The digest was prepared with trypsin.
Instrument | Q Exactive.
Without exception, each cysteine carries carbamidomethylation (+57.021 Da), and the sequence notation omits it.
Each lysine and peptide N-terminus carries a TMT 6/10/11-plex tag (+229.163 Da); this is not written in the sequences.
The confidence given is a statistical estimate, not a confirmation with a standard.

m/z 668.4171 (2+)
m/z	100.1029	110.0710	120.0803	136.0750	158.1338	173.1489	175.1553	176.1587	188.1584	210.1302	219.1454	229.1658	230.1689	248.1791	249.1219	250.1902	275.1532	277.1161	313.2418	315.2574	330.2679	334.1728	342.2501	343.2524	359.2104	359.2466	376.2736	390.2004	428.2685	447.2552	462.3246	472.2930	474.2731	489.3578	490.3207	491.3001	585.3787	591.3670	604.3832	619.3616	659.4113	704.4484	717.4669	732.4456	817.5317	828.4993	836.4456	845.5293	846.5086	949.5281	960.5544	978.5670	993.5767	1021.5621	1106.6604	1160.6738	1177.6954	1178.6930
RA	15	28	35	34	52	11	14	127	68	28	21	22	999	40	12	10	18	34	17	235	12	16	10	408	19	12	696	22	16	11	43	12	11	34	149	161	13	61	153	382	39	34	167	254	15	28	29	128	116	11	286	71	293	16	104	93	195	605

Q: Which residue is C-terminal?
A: Lysine, K.

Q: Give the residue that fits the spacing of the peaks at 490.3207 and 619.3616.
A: The peaks are 129.0409 apart, matching glutamate (E) with residue mass 129.0426.

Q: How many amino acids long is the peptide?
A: 7 residues.

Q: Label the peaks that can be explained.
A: 376.2736 y1 +K; 491.3001 y2 +D; 604.3832 y3 +L; 717.4669 y4 +L; 846.5086 y5 +E; 993.5767 y6 +F; 343.2524 b1 +L; 490.3207 b2 +F; 619.3616 b3 +E; 732.4456 b4 +L; 845.5293 b5 +L; 960.5544 b6 +D; 359.2466 y1-NH3; 474.2731 y2-NH3; 828.4993 y5-H2O; 315.2574 a1; 462.3246 a2; 591.3670 a3; 704.4484 a4; 817.5317 a5; 659.4113 parent-H2O 2+; 249.1219 FE-CO internal; 277.1161 FE internal; 390.2004 FEL internal; 120.0803 Imm-F; 230.1689 tag ion

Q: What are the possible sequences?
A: LFELLDK
Confidence: very strong, 99%

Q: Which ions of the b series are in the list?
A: b1, b2, b3, b4, b5 and b6.

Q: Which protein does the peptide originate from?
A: Uncharacterized protein (NEMVEDRAFT_v1g226879, A7S667), residues 747 to 753 (not unique: other genes encoding it, 1).